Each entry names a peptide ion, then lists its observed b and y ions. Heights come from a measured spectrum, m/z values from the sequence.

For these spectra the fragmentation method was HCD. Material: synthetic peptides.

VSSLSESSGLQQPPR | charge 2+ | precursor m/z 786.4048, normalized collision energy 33
'175.119': 22 = y1 / '187.108': 12 = b2 / '272.172': 9 = y2
'274.140': 10 = b3 / '369.224': 100 = y3 / '474.256': 4 = b5
'497.283': 24 = y4 / '625.342': 19 = y5 / '649.839': 4 = y12²⁺
'738.426': 8 = y6 / '777.362': 5 = b8 / '795.447': 33 = y7
'882.479': 43 = y8 / '969.511': 92 = y9 / '1098.554': 54 = y10
'1185.586': 86 = y11 / '1298.670': 7 = y12 / '1385.702': 10 = y13
'1472.734': 4 = y14

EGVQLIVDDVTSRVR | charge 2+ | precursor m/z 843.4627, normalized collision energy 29
'175.119': 49 = y1 / '187.071': 13 = b2 / '274.187': 10 = y2
'286.140': 12 = b3 / '414.198': 33 = b4 / '416.735': 41 = y7²⁺
'474.249': 3 = y8²⁺ / '517.320': 3 = y4 / '523.783': 5 = y9²⁺
'527.282': 56 = b5 / '580.325': 12 = y10²⁺ / '618.368': 6 = y5
'636.867': 14 = y11²⁺ / '640.366': 27 = b6 / '700.896': 25 = y12²⁺
'717.437': 80 = y6 / '739.435': 9 = b7 / '750.431': 9 = y13²⁺
'778.941': 82 = y14²⁺ / '832.464': 100 = y7 / '854.462': 23 = b8
'947.490': 18 = y8 / '969.489': 13 = b9 / '1046.559': 24 = y9
'1159.643': 16 = y10 / '1272.727': 11 = y11 / '1412.738': 8 = b13
'1511.806': 13 = b14

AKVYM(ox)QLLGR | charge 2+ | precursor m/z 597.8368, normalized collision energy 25
'175.119': 8 = y1 / '200.139': 68 = b2 / '232.140': 22 = y2
'299.208': 35 = b3 / '345.224': 13 = y3 / '425.728': 2 = b7²⁺
'448.737': 3 = y7²⁺ / '458.309': 9 = y4 / '462.271': 7 = b4
'498.271': 10 = y8²⁺ / '562.318': 25 = y9²⁺ / '586.367': 16 = y5
'609.307': 4 = b5 / '733.403': 24 = y6 / '850.449': 8 = b7
'896.466': 79 = y7 / '963.533': 12 = b8 / '995.534': 100 = y8
'1020.555': 5 = b9

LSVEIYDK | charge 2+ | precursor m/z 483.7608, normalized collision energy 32
'147.113': 29 = y1 / '201.123': 64 = b2 / '262.140': 60 = y2
'300.192': 3 = b3 / '383.703': 4 = y6²⁺ / '425.203': 91 = y3
'429.234': 21 = b4 / '538.287': 61 = y4 / '667.330': 70 = y5
'766.398': 78 = y6 / '853.430': 100 = y7

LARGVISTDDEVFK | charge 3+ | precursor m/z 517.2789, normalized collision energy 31
'147.113': 13 = y1 / '185.128': 1 = b2 / '249.163': 5 = b5²⁺
'294.181': 24 = y2 / '305.705': 2 = b6²⁺ / '341.230': 2 = b3
'349.221': 6 = b7²⁺ / '393.250': 7 = y3 / '398.251': 2 = b4
'427.201': 3 = y7²⁺ / '470.717': 1 = y8²⁺ / '497.319': 100 = b5
'522.292': 10 = y4 / '610.404': 52 = b6 / '637.319': 25 = y5
'697.436': 15 = b7 / '718.873': 7 = y13²⁺ / '752.346': 46 = y6
'798.483': 2 = b8 / '853.394': 32 = y7 / '913.510': 1 = b9
'940.426': 41 = y8 / '1028.537': 1 = b10 / '1157.580': 3 = b11
'1256.648': 1 = b12

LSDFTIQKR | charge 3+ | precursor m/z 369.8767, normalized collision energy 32
'175.119': 42 = y1 / '201.123': 5 = b2 / '272.682': 6 = y4²⁺
'303.214': 18 = y2 / '316.150': 2 = b3 / '323.206': 20 = y5²⁺
'396.740': 28 = y6²⁺ / '431.272': 63 = y3 / '454.253': 10 = y7²⁺
'497.769': 10 = y8²⁺ / '544.357': 72 = y4 / '645.404': 100 = y5
'792.473': 35 = y6 / '907.500': 4 = y7

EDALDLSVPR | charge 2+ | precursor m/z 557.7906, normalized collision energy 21
'175.119': 2 = y1 / '245.077': 17 = b2 / '272.172': 74 = y2
'316.114': 30 = b3 / '371.240': 29 = y3 / '400.237': 6 = y7²⁺
'429.198': 14 = b4 / '435.756': 4 = y8²⁺ / '458.272': 71 = y4
'544.225': 12 = b5 / '571.356': 52 = y5 / '657.309': 9 = b6
'686.383': 100 = y6 / '744.341': 4 = b7 / '799.467': 24 = y7
'843.409': 3 = b8 / '870.504': 18 = y8 / '985.531': 1 = y9

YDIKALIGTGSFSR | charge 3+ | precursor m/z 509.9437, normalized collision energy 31
'175.119': 14 = y1 / '205.113': 2 = y3²⁺ / '248.629': 3 = y4²⁺
'262.151': 15 = y2 / '279.098': 29 = b2 / '327.664': 3 = y6²⁺
'352.703': 3 = b6²⁺ / '392.182': 11 = b3 / '409.219': 32 = y3
'496.251': 44 = y4 / '520.277': 7 = b4 / '553.273': 100 = y5
'568.825': 9 = y11²⁺ / '591.314': 20 = b5 / '625.367': 7 = y12²⁺
'654.321': 26 = y6 / '682.880': 6 = y13²⁺ / '704.398': 60 = b6
'711.342': 86 = y7 / '817.482': 16 = b7 / '824.426': 9 = y8
'874.503': 7 = b8 / '937.510': 4 = y9 / '1008.547': 7 = y10

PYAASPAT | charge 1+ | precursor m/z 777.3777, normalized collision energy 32
'191.103': 3 = y2 / '261.123': 65 = b2 / '288.155': 65 = y3
'332.160': 100 = b3 / '375.187': 32 = y4 / '403.198': 49 = b4
'446.225': 2 = y5 / '490.230': 65 = b5 / '517.262': 3 = y6
'587.282': 9 = b6 / '658.320': 9 = b7

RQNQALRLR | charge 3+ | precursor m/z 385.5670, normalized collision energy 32
'175.119': 100 = y1 / '200.109': 6 = b3²⁺ / '264.138': 8 = b4²⁺
'285.167': 19 = b2 / '288.203': 30 = y2 / '378.746': 6 = y6²⁺
'399.210': 48 = b3 / '434.249': 24 = b7²⁺ / '435.767': 21 = y7²⁺
'490.791': 18 = b8²⁺ / '499.796': 43 = y8²⁺ / '527.268': 22 = b4
'598.306': 16 = b5 / '711.390': 8 = b6

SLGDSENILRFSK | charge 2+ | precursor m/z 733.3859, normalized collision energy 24
'147.113': 16 = y1 / '201.123': 24 = b2 / '234.145': 17 = y2
'258.145': 6 = b3 / '373.172': 16 = b4 / '381.213': 30 = y3
'460.204': 4 = b5 / '537.314': 29 = y4 / '543.283': 10 = b10²⁺
'547.304': 69 = y9²⁺ / '589.246': 7 = b6 / '604.817': 15 = y10²⁺
'616.817': 3 = b11²⁺ / '633.328': 100 = y11²⁺ / '650.398': 29 = y5
'660.333': 9 = b12²⁺ / '689.870': 14 = y12²⁺ / '703.289': 6 = b7
'763.482': 9 = y6 / '816.373': 8 = b8 / '877.525': 27 = y7
'1006.568': 12 = y8 / '1085.559': 20 = b10 / '1093.600': 24 = y9
'1208.627': 7 = y10 / '1232.627': 13 = b11 / '1265.648': 42 = y11
'1319.659': 15 = b12

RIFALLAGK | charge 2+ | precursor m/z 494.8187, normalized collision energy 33
'147.113': 82 = y1 / '204.134': 100 = y2 / '270.192': 10 = b2
'275.171': 51 = y3 / '357.737': 2 = b6²⁺ / '388.255': 7 = y4
'601.382': 70 = b5 / '714.466': 95 = b6 / '719.445': 10 = y7
'785.503': 76 = b7 / '842.525': 50 = b8